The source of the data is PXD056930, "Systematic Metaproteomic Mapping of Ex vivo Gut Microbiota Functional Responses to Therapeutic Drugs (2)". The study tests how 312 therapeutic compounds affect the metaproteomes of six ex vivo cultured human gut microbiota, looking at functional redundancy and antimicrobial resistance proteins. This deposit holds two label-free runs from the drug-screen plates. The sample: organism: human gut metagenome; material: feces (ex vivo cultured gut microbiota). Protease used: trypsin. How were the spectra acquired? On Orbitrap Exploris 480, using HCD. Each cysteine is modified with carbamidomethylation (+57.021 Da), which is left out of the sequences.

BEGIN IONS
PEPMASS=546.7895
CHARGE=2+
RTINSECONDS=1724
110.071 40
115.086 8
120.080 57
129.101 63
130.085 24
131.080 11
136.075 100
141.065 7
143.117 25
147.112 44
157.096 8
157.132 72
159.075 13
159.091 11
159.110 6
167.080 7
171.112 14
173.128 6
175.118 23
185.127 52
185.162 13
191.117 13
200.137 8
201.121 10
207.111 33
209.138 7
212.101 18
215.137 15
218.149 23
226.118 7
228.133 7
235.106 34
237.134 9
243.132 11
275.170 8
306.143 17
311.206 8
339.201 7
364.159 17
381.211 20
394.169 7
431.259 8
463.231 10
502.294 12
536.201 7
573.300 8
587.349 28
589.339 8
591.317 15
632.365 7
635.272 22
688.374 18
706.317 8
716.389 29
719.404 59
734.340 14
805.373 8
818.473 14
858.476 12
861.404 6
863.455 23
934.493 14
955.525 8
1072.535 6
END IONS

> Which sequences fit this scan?
1) YAAVWAGVQK, 90%

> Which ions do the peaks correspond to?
{"imm(Y)": 136.075, "y1-H2O": 129.101, "y1": 147.112, "b2": 235.106, "a2": 207.111, "y1-NH3": 130.085, "y6": 688.374, "b3": 306.143, "y5": 502.294, "y8": 858.476, "imm(W)": 159.091, "y2": 275.170, "y4": 431.259, "int(AGV)": 228.133}
Likely also present: LAVGDPEHVPAGIYAK (3+, m/z 546.30): b2 185.127, y2 218.149, y3 381.211, y7 719.404, y8 818.473, y9 955.525